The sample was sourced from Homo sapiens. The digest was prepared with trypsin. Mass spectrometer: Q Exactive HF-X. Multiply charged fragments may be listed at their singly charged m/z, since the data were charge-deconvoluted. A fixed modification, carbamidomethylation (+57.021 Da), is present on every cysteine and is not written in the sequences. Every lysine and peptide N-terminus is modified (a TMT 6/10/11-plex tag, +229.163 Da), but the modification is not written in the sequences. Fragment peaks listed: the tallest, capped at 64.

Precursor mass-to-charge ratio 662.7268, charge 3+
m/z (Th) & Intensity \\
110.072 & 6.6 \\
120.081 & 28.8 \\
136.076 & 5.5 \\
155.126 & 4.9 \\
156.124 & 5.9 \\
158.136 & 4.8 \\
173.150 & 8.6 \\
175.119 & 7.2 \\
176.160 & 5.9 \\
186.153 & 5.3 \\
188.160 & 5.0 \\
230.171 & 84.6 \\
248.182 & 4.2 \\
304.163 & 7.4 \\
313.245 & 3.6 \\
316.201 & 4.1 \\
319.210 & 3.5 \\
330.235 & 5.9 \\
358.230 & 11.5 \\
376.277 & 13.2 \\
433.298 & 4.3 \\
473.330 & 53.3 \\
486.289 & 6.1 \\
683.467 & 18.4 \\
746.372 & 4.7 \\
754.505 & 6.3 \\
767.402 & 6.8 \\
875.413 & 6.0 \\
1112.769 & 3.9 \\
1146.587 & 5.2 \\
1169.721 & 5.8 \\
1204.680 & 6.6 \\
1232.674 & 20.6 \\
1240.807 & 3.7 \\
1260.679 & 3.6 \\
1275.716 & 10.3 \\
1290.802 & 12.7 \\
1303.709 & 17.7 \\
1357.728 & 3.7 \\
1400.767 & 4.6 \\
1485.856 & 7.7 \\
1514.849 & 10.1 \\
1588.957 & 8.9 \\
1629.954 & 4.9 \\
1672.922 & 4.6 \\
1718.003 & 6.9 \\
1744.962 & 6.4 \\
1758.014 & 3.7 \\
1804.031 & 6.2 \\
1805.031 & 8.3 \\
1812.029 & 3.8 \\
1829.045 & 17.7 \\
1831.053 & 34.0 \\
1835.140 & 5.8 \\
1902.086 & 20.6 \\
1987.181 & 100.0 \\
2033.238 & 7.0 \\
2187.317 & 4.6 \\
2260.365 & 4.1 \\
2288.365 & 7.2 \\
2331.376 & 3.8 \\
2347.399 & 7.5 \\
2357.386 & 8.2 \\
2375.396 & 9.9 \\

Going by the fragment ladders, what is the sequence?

Since the precursor at m/z 662.7268 has charge 3+, its neutral mass is 1985.159 Da.

The y ladder begins at 19.018 (water plus a proton) and is read from the C-terminus:
y1 376.277: +357.259 = K(+229.16)
y2 473.330: +97.053 = P
y4 683.467: +210.137 = a gap (could be L/I + P, in either order)
y5 754.505: +71.038 = A
y7 1240.807: +486.302 = a gap (could be E + K(+229.16), in either order)
From the last y ion up to MH+: 745.36 = a gap (residues unknown)

Beginning at a proton (1.007), read the b ions from the N-terminus:
b1 358.230: +357.223 = Q with the terminal +229.16
b2 486.289: +128.059 = Q
b4 746.372: +260.083 = a gap (could be E + M, in either order)
b5 875.413: +129.041 = E
b6 1232.674: +357.261 = K(+229.16)
b7 1303.709: +71.035 = A
b8 1400.767: +97.058 = P
What remains between the final b ion and the whole peptide (MH+, less water)? 567.39 = a gap (residues unknown)

Between the cleavages of b 1400.767 and y 473.330, by the precursor mass: 113.08 = L/I

These singly charged ions give only part of the sequence: QQ<260.083>EKAPLPK. L = Leu or Ile.

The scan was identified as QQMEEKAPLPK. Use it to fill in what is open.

ME accounts for the 260.083 gap (calc. 260.083).
The peptide's calculated mass is 1985.159 Da.

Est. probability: 99%
Peak identities: 376.277: y1 | 473.330: y2 | 683.467: y4 | 754.505: y5 | 1240.807: y7 | 358.230: b1 | 486.289: b2 | 746.372: b4 | 875.413: b5 | 1232.674: b6 | 1303.709: b7 | 1400.767: b8 | 330.235: a1 | 1204.680: a6 | 1275.716: a7 | 230.171: cleaved tag